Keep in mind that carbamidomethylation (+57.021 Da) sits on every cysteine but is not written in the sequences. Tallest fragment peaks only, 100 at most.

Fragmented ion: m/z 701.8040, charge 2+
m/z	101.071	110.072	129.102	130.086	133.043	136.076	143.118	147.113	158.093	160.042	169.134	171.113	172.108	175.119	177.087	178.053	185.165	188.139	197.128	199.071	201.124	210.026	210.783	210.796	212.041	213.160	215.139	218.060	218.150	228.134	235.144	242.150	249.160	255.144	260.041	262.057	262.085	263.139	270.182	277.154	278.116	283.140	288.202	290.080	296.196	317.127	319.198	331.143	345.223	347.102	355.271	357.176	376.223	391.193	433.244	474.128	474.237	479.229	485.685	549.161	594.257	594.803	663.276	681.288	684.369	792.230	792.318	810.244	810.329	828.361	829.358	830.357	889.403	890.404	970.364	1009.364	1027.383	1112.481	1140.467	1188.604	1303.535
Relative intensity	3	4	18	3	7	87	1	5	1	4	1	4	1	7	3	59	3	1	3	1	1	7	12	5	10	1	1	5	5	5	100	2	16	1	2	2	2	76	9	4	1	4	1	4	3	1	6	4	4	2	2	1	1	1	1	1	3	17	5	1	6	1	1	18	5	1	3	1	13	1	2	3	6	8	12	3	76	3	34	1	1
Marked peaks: y1-18 (129.102); y1-17 (130.086); imm. C(cam) (133.043); imm. Y (136.076); int IG-28 (143.118); y1 (147.113); int IG (171.113); y2-17 (201.124); int GC (218.060); y2 (218.150); a2 (235.144); int YI-28 (249.160); int CT (262.085); b2 (263.139); int YI (277.154); int CE (290.080); y3 (319.198); int IGC (331.143); int GCE (347.102); b3 (376.223); b4 (433.244); y4 (479.229); y8^2 (485.685); y5 (594.257); y6-18 (663.276); y6 (681.288); y7-18 (792.318); y7 (810.329); y8 (970.364); y9-18 (1009.364); y9 (1027.383); y10 (1140.467); y11 (1303.535)
Hits:
1. VYIGCESDCTAK | 0.99
Modified residues: only the fixed ones | Molecular formula: C57H91N15O22S2 | Calculated mass: 1401.5905 Da | Mass error: +2.1 ppm | Matched intensity: 73% | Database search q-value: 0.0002 | Neutral mass: 1401.593 Da | Order not fixed by the main ion series: none

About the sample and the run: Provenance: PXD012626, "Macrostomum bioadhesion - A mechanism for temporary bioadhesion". The biological material was derived from Macrostomum lignano. The sample: strain: DV1; material: tail tissue; extract: deglycosylated. The proteins underwent trypsin digestion. The mass spectrometer used was Q Exactive, with HCD as the fragmentation method.